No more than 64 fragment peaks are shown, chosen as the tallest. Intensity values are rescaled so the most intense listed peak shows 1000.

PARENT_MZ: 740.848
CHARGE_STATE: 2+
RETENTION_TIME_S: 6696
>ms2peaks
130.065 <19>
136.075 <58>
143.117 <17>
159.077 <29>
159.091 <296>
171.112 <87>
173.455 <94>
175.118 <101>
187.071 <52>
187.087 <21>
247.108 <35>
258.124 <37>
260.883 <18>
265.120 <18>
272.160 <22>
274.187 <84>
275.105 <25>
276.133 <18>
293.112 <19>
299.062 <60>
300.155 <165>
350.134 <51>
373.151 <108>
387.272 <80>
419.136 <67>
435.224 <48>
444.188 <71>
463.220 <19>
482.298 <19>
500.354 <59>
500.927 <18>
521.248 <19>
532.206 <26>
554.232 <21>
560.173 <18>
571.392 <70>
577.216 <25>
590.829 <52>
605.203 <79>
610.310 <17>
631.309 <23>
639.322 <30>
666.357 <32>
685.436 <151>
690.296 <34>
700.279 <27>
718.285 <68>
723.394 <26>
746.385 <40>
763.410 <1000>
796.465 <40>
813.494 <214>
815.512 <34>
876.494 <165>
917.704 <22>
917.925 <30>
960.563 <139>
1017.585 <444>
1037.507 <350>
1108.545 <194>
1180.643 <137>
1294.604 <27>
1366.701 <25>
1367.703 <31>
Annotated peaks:
- y6, 763.41
- y8, 1037.51
- immonium W, 159.09
- y9, 1108.55
- y7, 876.49
- b3, 373.15
- y1, 175.12
- b5, 605.20
- b4, 444.19
- b6, 718.29
- int WAC[+58.0055], 419.14
- immonium Y, 136.08
- b2, 187.07
- y6-NH3, 746.39
- int WA, 258.12
- a6, 690.30
- y5, 666.36
- a2, 159.08
- b6-H2O, 700.28
- int C[+58.0055]I, 275.11
Candidate sequences:
* GEWAC[+58.0055]IPYSQLR | 99%
Cleavages seen: 7 of 11; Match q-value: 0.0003; Source protein: Fibronectin (Fn1, P11276); Protein's organism: Mus musculus
Further peaks fit a co-eluting peptide: LGEYGFQNAILVR, 2+, precursor 740.40. Ions: b2 171.11, y2 274.19, b3 300.16, y3 387.27, b4 463.22, y4 500.35, y5 571.39, y6 685.44, y7 813.49, y8 960.56, y9 1017.59, y10 1180.64

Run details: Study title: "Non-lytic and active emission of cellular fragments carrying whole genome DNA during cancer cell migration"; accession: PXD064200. The sample analysed here came from Mus musculus. The digesting enzyme was trypsin. Acquisition instrument: Orbitrap Fusion.